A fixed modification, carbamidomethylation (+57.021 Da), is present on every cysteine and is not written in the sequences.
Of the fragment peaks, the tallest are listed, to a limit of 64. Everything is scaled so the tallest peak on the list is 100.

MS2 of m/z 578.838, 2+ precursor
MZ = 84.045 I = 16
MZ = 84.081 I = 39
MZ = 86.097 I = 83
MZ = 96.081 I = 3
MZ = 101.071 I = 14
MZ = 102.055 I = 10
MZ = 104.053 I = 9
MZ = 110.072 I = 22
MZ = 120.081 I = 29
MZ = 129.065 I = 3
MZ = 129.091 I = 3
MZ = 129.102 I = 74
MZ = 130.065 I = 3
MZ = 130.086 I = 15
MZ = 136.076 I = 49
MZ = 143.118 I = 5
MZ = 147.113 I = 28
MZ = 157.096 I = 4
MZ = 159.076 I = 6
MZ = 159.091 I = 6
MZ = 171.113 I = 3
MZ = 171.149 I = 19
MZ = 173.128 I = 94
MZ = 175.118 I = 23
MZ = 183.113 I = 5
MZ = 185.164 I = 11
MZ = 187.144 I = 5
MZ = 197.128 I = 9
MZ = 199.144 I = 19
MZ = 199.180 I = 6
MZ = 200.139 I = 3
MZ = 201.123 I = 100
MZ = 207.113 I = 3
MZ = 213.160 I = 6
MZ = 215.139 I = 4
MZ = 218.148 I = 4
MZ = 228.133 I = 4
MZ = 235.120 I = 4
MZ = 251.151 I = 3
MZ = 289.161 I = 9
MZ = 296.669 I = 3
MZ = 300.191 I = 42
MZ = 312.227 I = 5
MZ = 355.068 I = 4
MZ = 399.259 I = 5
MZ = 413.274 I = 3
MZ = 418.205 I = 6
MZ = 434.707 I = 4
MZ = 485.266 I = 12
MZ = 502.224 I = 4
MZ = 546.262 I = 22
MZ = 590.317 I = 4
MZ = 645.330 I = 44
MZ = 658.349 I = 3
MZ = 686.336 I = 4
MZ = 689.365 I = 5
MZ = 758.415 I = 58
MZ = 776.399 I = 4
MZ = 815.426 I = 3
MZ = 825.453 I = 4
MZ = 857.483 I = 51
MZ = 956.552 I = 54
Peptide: TVVVLVQENR, 0.99
Modifications: none
Molecular formula: C50H89N15O16
Theoretical neutral mass: 1155.6612 Da
Intensity explained: 64%
Bond coverage: 8 of 9
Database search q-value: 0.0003
Observed mass: 1155.661 Da
Fragment annotation:
imm(E-H2O): 84.045
imm(L/I): 86.097
imm(Q): 101.071
imm(E): 102.055
int. VV-CO: 171.149
a2: 173.128
y1: 175.118
b2-H2O: 183.113
int. VL-CO: 185.164
int. VV: 199.144
int. VQ-CO: 200.139
b2: 201.123
int. VL: 213.160
int. VQ: 228.133
y2: 289.161
b3: 300.191
int. VVL: 312.227
b4: 399.259
y3: 418.205
y4: 546.262
y5: 645.330
y6: 758.415
y7: 857.483
y8: 956.552

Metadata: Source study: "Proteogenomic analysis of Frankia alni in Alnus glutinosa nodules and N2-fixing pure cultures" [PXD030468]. Proteogenomic comparison of the nitrogen-fixing actinobacterium Frankia alni in symbiosis (Alnus glutinosa root nodules, 21 days after inoculation) with nitrogen-replete pure cultures grown on propionate and ammonium. Proteins were quantified by spectral counting to find those more or less abundant in nodules. Conditions of this sample: organism: Frankia alni; strain: ACN14a. Proteolysis: trypsin. For these measurements the instrument was Q Exactive HF.